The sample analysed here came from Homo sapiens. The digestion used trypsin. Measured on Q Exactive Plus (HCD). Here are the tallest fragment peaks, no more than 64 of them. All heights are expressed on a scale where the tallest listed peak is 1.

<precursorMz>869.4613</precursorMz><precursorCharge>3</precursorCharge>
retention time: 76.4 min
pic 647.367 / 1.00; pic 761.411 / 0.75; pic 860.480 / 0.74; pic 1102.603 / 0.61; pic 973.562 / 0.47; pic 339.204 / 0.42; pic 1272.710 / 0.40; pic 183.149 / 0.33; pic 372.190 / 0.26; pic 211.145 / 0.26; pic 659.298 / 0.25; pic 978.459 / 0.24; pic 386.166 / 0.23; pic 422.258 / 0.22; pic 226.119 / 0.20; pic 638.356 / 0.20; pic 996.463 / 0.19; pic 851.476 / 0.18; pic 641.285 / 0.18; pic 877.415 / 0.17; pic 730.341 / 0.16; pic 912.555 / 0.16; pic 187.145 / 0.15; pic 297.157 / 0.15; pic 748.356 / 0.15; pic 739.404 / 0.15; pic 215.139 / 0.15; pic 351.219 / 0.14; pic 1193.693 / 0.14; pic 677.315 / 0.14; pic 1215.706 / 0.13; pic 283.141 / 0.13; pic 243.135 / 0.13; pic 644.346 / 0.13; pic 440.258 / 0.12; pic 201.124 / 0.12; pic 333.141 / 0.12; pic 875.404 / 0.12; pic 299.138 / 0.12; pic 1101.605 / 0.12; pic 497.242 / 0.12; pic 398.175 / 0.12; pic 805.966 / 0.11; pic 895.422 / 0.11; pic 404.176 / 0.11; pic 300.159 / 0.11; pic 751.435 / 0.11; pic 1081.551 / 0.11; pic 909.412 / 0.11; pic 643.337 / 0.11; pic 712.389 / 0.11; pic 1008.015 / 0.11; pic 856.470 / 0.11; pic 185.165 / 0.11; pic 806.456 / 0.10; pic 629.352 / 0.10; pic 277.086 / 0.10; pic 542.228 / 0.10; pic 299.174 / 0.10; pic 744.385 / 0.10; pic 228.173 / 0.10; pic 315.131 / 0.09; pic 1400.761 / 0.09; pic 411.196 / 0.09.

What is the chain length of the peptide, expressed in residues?
Residues: 26.

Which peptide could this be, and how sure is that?
SSGTASSVAFTPLQGLEIVNPQAAEK[+4.0251]
Posterior probability: 99%

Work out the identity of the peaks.
183.15 (int PL-CO), 211.15 (int PL), 215.14 (int LE-CO), 226.12 (int PQ), 243.14 (int LE), 297.16 (int PQA), 299.17 (int LQG), 300.16 (int GLE), 315.13 (b4-H2O), 333.14 (b4), 339.20 (int PLQ), 351.22 (y3), 386.17 (b5-H2O), 404.18 (b5), 422.26 (y4), 629.35 (y6-H2O), 638.36 (int PLQGLE), 647.37 (y6), 659.30 (b8-H2O), 677.32 (b8), 730.34 (b9-H2O), 744.39 (y7-NH3), 748.36 (b9), 761.41 (y7), 805.97 (y15++), 856.47 (y16++), 860.48 (y8), 877.42 (b10-H2O), 895.42 (b10), 973.56 (y9), 978.46 (b11-H2O), 996.46 (b11), 1102.60 (y10), 1215.71 (y11), 1272.71 (y12), 1400.76 (y13)

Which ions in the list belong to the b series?
b4, b5, b8, b9, b10 and b11.

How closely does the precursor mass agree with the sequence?
The deviation from the calculated m/z of 869.4585 is +3.2 ppm.

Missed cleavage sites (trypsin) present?
No missed cleavages.